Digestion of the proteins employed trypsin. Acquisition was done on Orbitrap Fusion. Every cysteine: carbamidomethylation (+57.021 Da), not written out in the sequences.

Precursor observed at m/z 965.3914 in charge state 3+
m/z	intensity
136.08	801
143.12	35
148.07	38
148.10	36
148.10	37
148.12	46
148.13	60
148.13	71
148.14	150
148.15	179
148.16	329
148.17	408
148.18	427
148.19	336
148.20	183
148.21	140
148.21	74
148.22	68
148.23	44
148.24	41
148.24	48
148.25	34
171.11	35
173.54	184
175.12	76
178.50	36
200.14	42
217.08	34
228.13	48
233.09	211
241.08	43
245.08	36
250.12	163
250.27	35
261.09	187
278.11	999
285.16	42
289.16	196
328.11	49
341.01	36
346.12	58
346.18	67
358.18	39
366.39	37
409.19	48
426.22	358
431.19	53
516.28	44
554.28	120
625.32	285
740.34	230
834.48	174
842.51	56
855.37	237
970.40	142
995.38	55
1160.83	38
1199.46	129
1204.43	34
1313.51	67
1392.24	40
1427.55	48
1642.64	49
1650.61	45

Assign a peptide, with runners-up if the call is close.
YNIGLDETSSEEENNNDDDDAQHNR (secure, 99%)

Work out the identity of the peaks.
Y immonium at 136.08 | int(IG-CO) at 143.12 | int(IG) at 171.11 | y1 at 175.12 | int(NI-CO) at 200.14 | int(SE) at 217.08 | int(NI) at 228.13 | int(DE) at 245.08 | a2 at 250.12 | b2-NH3 at 261.09 | b2 at 278.11 | int(NIG) at 285.16 | y2 at 289.16 | int(DET-H2O) at 328.11 | int(DET) at 346.12 | y3-NH3 at 409.19 | y3 at 426.22 | b4-NH3 at 431.19 | y4 at 554.28 | y5 at 625.32 | y6 at 740.34 | y7 at 855.37 | y8 at 970.40 | y10 at 1199.46 | y11 at 1313.51 | y12 at 1427.55

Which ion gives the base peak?
m/z 278.11: b2, the first 2 residues (YN), charge 1+.

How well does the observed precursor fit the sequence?
Theory gives m/z 965.3908; the error is then +0.6 ppm.

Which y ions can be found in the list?
y1, y2, y3, y4, y5, y6, y7, y8, y10, y11 and y12.

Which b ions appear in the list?
b2.